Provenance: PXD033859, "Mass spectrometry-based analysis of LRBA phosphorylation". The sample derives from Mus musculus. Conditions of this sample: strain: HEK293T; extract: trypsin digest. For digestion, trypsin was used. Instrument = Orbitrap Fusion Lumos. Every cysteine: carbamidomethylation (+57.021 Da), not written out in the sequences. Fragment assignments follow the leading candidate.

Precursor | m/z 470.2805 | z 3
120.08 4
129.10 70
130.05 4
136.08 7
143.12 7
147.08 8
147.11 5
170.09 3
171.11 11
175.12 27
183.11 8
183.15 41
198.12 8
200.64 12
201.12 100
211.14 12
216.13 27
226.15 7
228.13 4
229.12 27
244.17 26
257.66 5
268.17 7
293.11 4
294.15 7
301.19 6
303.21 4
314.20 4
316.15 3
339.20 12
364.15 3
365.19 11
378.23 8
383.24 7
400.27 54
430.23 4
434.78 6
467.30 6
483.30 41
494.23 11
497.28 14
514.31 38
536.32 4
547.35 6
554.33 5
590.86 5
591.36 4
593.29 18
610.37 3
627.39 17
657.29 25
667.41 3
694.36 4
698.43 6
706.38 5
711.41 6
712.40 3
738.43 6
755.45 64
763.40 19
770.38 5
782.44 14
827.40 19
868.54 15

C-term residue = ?
Arginine, written R.

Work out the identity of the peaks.
175.12 (y1), 303.21 (y2), 400.27 (y3), 200.64 (y3++), 514.31 (y4), 257.66 (y4++), 627.39 (y5), 314.20 (y5++), 698.43 (y6), 755.45 (y7), 378.23 (y7++), 868.54 (y8), 434.78 (y8++), 483.30 (y9++), 547.35 (y10++), 590.86 (y11++), 229.12 (b2), 316.15 (b3), 711.41 (b7), 782.44 (b8), 383.24 (y3-NH3), 497.28 (y4-NH3), 610.37 (y5-NH3), 738.43 (y7-NH3), 201.12 (a2), 143.12 (internal IG-CO), 171.11 (internal IG), 183.15 (internal PI-CO), 198.12 (internal SK-H2O), 211.14 (internal PI), 216.13 (internal SK), 226.15 (internal KP), 228.13 (internal LN), 268.17 (internal PIG), 339.20 (internal PIGA)

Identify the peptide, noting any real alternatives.
1. DLSKPIGALNPKR: confident

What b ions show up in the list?
b2, b3, b7 and b8.

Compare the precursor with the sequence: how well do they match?
-0.1 ppm, based on a calculated m/z of 470.2805.

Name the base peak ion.
The peak at m/z 201.12 is the ion a2, which here means the first 2 residues (DL), charge 1+, minus CO.